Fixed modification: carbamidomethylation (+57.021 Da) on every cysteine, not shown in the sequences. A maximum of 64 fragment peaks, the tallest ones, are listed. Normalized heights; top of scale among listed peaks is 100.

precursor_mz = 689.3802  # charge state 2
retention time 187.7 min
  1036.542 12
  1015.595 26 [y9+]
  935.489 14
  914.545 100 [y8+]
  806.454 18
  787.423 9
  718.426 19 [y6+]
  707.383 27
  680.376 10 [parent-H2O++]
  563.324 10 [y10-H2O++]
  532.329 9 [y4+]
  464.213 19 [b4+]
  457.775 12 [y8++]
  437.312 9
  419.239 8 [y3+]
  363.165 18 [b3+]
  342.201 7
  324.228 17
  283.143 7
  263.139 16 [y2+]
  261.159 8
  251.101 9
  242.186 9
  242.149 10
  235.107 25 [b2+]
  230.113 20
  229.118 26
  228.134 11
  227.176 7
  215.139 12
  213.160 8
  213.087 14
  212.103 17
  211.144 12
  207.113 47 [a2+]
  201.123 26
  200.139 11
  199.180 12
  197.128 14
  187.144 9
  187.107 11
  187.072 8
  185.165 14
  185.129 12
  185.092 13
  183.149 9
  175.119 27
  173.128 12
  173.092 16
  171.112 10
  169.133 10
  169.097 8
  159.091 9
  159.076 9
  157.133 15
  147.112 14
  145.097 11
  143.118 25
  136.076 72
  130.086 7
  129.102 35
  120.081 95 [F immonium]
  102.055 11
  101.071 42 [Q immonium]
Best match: SFQTPVSVLRPF
Estimated probability: 99%
Formula: C65H100N16O17 | Theoretical neutral mass: 1376.7452 Da | Intensity explained: 39%

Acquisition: Sample details: organism: Synechococcus; treatment: cyanophage infection. Protease for the digest: trypsin. Fragmentation was carried out by HCD, with Q Exactive as the instrument.